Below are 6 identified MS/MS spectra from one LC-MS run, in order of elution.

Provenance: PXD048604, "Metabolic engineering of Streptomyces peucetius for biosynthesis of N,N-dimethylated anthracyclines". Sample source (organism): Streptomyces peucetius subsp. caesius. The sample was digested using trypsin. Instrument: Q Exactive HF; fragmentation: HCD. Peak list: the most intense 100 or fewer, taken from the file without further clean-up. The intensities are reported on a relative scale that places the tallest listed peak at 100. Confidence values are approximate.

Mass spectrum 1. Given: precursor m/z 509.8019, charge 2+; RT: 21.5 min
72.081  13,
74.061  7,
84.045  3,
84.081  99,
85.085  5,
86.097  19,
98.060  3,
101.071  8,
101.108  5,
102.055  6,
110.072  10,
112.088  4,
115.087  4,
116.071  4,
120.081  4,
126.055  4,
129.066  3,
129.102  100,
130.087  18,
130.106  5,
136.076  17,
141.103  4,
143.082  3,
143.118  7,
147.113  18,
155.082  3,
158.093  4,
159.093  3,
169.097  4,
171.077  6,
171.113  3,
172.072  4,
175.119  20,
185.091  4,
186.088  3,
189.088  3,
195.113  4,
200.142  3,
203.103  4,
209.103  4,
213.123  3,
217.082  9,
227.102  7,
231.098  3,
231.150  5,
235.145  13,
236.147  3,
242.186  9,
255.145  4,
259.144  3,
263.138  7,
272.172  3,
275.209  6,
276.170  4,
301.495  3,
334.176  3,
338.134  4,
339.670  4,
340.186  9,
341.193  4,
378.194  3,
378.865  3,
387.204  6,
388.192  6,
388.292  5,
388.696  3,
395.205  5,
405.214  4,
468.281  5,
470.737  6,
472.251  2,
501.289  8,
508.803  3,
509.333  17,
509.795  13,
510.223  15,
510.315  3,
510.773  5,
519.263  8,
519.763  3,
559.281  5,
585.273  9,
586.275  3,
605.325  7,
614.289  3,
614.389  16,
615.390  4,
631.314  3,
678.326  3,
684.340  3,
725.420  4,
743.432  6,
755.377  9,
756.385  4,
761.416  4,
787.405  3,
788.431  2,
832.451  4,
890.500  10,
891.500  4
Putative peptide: KFEPELKK, firm
Mods: none | Elemental formula: C48H79N11O13 | Calculated monoisotopic mass: 1017.5859 Da | Precursor error: +3.3 ppm
Interpreted peaks:
84.045: immonium E-18
84.081: immonium K-17
85.085: immonium K-17 13C
86.097: immonium L/I
101.108: a1
102.055: immonium E
120.081: immonium F
129.102: y1-18
130.087: y1-17
130.106: y1-18 13C
147.113: y1
259.144: b2-17
275.209: y2
276.170: b2
340.186: internal-PEL
341.193: internal-PEL 13C
387.204: b3-18
388.192: b3-17
388.292: y3
405.214: b3
468.281: internal-PELK
501.289: precursor-17(2+)
614.289: b5-17
614.389: y5
615.390: y5 13C
631.314: b5
725.420: y6-18
743.432: y6
890.500: y7
891.500: y7 13C

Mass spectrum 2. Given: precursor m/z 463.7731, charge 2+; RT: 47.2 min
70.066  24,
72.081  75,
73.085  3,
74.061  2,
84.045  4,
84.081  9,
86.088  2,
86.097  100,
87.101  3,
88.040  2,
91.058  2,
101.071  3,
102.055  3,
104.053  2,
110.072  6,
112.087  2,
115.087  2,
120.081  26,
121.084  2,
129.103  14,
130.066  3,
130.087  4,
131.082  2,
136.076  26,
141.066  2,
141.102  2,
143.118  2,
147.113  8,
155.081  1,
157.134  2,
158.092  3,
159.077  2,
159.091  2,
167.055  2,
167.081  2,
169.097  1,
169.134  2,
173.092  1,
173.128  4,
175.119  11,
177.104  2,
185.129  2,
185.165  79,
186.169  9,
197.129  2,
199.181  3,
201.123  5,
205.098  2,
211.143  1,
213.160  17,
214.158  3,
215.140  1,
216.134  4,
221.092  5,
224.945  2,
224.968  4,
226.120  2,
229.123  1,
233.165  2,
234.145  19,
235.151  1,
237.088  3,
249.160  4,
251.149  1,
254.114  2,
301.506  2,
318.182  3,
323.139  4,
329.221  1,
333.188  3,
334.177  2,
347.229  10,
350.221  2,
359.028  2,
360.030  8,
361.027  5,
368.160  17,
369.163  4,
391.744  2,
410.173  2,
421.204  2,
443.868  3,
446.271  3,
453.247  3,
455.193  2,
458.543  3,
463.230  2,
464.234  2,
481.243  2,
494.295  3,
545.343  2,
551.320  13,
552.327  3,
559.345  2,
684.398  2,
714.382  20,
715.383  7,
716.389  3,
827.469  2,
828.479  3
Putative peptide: VLYGFLSK, firm
Mods: none | Elemental formula: C46H71N9O11 | Calculated monoisotopic mass: 925.5273 Da | Precursor error: +4.7 ppm
Interpreted peaks:
72.081: immonium V
73.085: immonium V 13C
84.081: immonium K-17
86.097: immonium L/I
87.101: immonium L/I 13C
120.081: immonium F
121.084: immonium F 13C
129.103: y1-18
130.087: y1-17
136.076: immonium Y
147.113: y1
173.128: internal-LS-28
177.104: internal-GF-28
185.165: a2
186.169: a2 13C
201.123: internal-LS
205.098: internal-GF
213.160: b2
216.134: y2-18
221.092: internal-YG
234.145: y2
235.151: y2 13C
318.182: internal-GFL
329.221: y3-18
334.177: internal-LYG
347.229: y3
368.160: internal-YGF
369.163: internal-YGF 13C
481.243: internal-LYGF
494.295: y4
551.320: y5
552.327: y5 13C
714.382: y6
715.383: y6 13C
716.389: y6 13C2
827.469: y7

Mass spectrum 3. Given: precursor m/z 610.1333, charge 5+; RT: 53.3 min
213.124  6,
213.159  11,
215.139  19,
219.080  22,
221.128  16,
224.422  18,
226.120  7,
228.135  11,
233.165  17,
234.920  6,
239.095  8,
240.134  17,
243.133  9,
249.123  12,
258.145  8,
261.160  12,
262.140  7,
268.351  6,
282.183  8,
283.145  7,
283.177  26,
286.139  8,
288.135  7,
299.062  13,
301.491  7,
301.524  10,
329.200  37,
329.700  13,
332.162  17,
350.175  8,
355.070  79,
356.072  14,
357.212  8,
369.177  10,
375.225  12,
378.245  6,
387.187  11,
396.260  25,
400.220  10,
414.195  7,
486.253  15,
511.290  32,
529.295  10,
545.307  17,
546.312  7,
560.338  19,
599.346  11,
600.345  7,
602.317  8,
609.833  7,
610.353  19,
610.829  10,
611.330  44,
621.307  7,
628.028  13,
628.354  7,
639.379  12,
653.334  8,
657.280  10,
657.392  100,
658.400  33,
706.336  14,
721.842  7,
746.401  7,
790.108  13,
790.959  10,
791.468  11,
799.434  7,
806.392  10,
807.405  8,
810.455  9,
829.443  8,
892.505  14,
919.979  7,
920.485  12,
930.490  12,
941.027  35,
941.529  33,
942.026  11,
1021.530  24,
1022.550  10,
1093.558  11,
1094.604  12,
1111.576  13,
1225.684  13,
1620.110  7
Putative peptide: SMTTFLVEKEPGFGEVRPGLTIPGKIDK, good
Mods: none | Elemental formula: C138H224N34O41S | Calculated monoisotopic mass: 3045.6209 Da | Precursor error: +3.0 ppm
Interpreted peaks:
219.080: b2
262.140: y2
283.177: internal-PGK
286.139: internal-GEV
329.200: y6(2+)
329.700: y6(2+) 13C
357.212: y3-18
369.177: internal-EKE-18
375.225: y3
387.187: internal-EKE
396.260: internal-IPGK
486.253: internal-VEKE
511.290: internal-PGKID
560.338: y5
639.379: y6-18
657.392: y6
658.400: y6 13C
892.505: y17(2+)
941.027: y18(2+)
941.529: y18(2+) 13C
942.026: y18(2+) 13C2

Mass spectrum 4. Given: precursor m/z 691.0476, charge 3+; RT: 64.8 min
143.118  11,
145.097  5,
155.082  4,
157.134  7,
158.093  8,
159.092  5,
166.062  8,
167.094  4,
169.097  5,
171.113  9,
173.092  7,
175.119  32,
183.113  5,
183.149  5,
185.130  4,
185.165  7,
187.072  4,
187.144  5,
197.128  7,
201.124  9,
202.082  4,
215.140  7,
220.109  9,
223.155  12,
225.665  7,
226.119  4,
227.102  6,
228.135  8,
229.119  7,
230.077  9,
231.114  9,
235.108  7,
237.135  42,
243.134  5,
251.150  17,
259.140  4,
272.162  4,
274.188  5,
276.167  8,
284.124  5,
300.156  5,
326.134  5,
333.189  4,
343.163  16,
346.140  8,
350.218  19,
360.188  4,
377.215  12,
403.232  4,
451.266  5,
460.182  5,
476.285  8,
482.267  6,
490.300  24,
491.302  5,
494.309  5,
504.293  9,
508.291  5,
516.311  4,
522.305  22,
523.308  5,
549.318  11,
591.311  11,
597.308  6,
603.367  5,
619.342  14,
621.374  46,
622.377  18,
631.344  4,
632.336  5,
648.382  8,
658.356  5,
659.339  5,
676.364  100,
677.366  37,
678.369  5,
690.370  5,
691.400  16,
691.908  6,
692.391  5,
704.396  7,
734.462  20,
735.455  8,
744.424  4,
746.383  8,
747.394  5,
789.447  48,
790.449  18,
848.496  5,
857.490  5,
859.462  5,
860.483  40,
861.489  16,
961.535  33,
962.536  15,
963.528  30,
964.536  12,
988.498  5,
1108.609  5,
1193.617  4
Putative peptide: VHITAVLNDFTALGELTTR, firm
Mods: none | Elemental formula: C92H151N25O29 | Calculated monoisotopic mass: 2070.1110 Da | Precursor error: +4.8 ppm
Interpreted peaks:
143.118: internal-AV-28
145.097: internal-TA-28
155.082: internal-TA-18
157.134: internal-AL-28
158.093: y1-17
171.113: internal-AV
173.092: internal-TA
175.119: y1
185.130: internal-AL
187.072: internal-GE
187.144: internal-IT-28
197.128: internal-IT-18
202.082: internal-ND-28
215.140: internal-IT
223.155: internal-HI-28
228.135: internal-LN
230.077: internal-ND
237.135: b2
243.134: internal-EL
251.150: internal-HI
259.140: y2-17
272.162: internal-TAV
276.167: y2
300.156: internal-LGE
343.163: internal-LND
350.218: b3
360.188: y3-17
377.215: y3
451.266: b4
482.267: b9(2+)
490.300: y4
491.302: y4 13C
494.309: a5
504.293: b5-18
522.305: b5
523.308: b5 13C
603.367: b6-18
619.342: y5
621.374: b6
622.377: b6 13C
658.356: y6-18
659.339: y6-17
676.364: y6
677.366: y6 13C
678.369: y6 13C2
734.462: b7
789.447: y7
790.449: y7 13C
848.496: b8
860.483: y8
861.489: y8 13C
961.535: y9
962.536: y9 13C
963.528: b9
964.536: b9 13C
1108.609: y10

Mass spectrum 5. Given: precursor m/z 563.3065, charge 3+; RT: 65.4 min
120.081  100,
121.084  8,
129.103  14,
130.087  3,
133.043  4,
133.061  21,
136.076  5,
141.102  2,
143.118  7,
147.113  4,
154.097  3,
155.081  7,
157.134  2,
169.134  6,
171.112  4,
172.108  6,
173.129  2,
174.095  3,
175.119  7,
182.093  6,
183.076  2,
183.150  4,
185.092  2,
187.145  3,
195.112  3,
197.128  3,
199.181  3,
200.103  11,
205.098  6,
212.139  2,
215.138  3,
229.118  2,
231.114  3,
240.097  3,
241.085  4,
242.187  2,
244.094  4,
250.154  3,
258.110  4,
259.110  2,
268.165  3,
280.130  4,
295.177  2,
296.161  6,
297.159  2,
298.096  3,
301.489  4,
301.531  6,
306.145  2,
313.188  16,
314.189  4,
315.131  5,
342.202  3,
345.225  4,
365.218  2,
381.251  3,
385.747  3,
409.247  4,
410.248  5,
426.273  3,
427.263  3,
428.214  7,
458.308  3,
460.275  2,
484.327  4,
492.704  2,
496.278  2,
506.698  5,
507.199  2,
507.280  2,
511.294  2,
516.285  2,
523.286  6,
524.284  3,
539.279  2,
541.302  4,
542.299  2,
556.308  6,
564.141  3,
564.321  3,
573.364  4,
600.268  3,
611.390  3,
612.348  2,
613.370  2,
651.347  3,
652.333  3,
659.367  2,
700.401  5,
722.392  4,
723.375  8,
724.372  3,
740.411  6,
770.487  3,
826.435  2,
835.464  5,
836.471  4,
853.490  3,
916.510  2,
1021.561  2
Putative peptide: QALLDQALKGLQEFGG, firm
Mods: none | Elemental formula: C75H122N20O24 | Calculated monoisotopic mass: 1686.8941 Da | Precursor error: +2.1 ppm
Interpreted peaks:
120.081: immonium F
121.084: immonium F 13C
133.061: y2
143.118: internal-GL-28
171.112: internal-GL
172.108: a2
182.093: b2-18
183.076: b2-17
200.103: b2
205.098: internal-FG
229.118: internal-LD
240.097: internal-QE-18
242.187: internal-LK
244.094: internal-DQ
258.110: internal-QE
280.130: y3
295.177: b3-18
296.161: b3-17
313.188: b3
314.189: b3 13C
315.131: internal-DQA
342.202: internal-LLD
409.247: b4-17
426.273: b4
428.214: internal-LDQA
511.294: b10-17(2+)
523.286: b5-18
541.302: b5
651.347: b6-18
652.333: b6-17
722.392: b7-18
723.375: b7-17
724.372: b7-17 13C
835.464: b8-18
836.471: b8-18 13C
853.490: b8
1021.561: b10-17

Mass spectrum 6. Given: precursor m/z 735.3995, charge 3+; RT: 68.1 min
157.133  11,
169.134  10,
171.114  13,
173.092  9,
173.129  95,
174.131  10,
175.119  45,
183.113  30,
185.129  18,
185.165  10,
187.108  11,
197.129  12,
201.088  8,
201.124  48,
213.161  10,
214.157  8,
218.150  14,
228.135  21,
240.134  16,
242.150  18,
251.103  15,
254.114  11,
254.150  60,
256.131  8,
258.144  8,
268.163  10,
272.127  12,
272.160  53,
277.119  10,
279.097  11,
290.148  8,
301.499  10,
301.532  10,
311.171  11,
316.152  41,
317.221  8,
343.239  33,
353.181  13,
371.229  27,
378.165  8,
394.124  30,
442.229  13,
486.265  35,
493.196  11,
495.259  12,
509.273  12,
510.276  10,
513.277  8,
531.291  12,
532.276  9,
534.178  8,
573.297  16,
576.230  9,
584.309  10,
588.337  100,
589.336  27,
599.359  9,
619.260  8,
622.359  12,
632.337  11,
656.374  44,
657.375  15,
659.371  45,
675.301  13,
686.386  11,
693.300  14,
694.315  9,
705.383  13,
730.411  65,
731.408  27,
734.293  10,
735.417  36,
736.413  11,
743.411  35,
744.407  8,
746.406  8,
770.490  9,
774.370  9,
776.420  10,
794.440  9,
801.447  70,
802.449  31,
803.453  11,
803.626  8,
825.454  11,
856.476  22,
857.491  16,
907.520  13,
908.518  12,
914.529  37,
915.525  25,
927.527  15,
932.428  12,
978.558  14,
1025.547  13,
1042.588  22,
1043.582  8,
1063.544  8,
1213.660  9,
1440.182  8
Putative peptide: SLDYDVVSALVQLAAAPSSVAK, firm
Mods: none | Elemental formula: C98H162N24O33 | Calculated monoisotopic mass: 2203.1736 Da | Precursor error: +1.4 ppm
Interpreted peaks:
173.129: a2
174.131: a2 13C
183.113: b2-18
201.124: b2
218.150: y2
240.134: internal-AAP
254.150: internal-SAL-18
256.131: internal-APS
258.144: internal-VSA
272.160: internal-SAL
311.171: internal-AAAP
316.152: b3
317.221: y3
371.229: internal-VSAL
378.165: internal-YDV
394.124: internal-DYD
442.229: internal-PSSVA
493.196: internal-DYDV
513.277: y11-17(2+)
576.230: b5-18
588.337: y6
589.336: y6 13C
659.371: y7
675.301: b6-18
693.300: b6
730.411: y8
731.408: y8 13C
774.370: b7-18
801.447: y9
802.449: y9 13C
803.453: y9 13C2
914.529: y10
932.428: b9-18
1025.547: y11-17
1042.588: y11
1063.544: b10
Likely interfering peptide: AGVDEFVVAGGDAVAVLTGALDR (3+), giving y1 175.119, b3 228.135, y2 290.148, y5 531.291, y6 632.337, y9 915.525